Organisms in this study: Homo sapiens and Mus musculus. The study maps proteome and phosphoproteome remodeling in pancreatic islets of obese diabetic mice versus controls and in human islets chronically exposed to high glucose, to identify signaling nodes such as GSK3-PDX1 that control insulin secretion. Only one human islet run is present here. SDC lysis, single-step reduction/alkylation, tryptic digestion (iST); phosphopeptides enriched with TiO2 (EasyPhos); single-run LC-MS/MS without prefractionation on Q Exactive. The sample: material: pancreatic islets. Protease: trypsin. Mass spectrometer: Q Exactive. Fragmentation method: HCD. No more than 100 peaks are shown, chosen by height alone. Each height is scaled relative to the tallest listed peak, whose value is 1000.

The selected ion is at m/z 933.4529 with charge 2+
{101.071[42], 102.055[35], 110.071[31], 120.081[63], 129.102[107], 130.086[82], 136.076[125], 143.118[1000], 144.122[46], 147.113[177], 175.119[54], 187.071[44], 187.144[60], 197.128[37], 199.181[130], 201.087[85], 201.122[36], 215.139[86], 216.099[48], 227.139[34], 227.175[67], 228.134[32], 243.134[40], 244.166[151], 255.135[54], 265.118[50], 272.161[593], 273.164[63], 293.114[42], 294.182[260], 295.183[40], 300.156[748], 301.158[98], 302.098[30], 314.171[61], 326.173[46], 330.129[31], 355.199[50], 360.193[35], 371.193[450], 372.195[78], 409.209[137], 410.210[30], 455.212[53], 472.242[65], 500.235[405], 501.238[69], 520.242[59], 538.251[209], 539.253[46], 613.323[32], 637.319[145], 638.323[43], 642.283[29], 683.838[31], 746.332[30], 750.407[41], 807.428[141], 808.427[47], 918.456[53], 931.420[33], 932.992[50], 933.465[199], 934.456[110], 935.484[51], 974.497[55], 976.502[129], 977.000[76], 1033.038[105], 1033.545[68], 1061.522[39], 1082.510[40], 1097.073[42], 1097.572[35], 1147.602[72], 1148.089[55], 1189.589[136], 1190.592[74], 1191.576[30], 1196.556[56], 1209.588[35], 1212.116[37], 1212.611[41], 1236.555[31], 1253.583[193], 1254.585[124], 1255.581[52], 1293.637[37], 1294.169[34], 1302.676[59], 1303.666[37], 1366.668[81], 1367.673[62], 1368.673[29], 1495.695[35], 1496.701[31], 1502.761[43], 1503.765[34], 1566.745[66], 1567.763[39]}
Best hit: [+57.0215]-LEAELGNM[+15.9949]QGLVEDFK
Certainty: high
Runners-up: -
Chemical formula: C80H128N20O29S
Calculated mass: 1864.8877 Da
Matched intensity: 71%
Measured neutral mass: 1864.891 Da
Order not fixed by the main ion series: L1-E2
Labelled peaks: {"101.071": "imm Q", "102.055": "imm E", "120.081": "imm F", "129.102": "y(1)-H2O", "130.086": "y(1)-NH3", "143.118": "a(1)", "144.122": "a(1) 13C", "147.113": "y(1)", "201.087": "internal EA", "215.139": "internal EL-CO", "243.134": "internal EL", "272.161": "a(2)", "273.164": "a(2) 13C", "294.182": "y(2)", "295.183": "y(2) 13C", "300.156": "b(2)", "301.158": "b(2) 13C", "314.171": "internal AEL", "330.129": "internal EAE", "371.193": "b(3)", "372.195": "b(3) 13C", "409.209": "y(3)", "410.210": "y(3) 13C", "472.242": "a(4)", "500.235": "b(4)", "501.238": "b(4) 13C", "520.242": "y(4)-H2O", "538.251": "y(4)", "539.253": "y(4) 13C", "613.323": "b(5)", "637.319": "y(5)", "638.323": "y(5) 13C", "683.838": "y(12)²⁺", "750.407": "y(6)", "807.428": "y(7)", "808.427": "y(7) 13C", "918.456": "y(8)-NH3", "931.420": "b(8)", "935.484": "y(8)", "1082.510": "y(9)", "1189.589": "y(11)-CH4SO", "1190.592": "y(11)-CH4SO 13C", "1196.556": "y(10)", "1236.555": "y(11)-NH3", "1253.583": "y(11)", "1254.585": "y(11) 13C", "1255.581": "y(11) 13C2", "1302.676": "y(12)-CH4SO", "1366.668": "y(12)", "1367.673": "y(12) 13C", "1368.673": "y(12) 13C2", "1566.745": "y(14)"}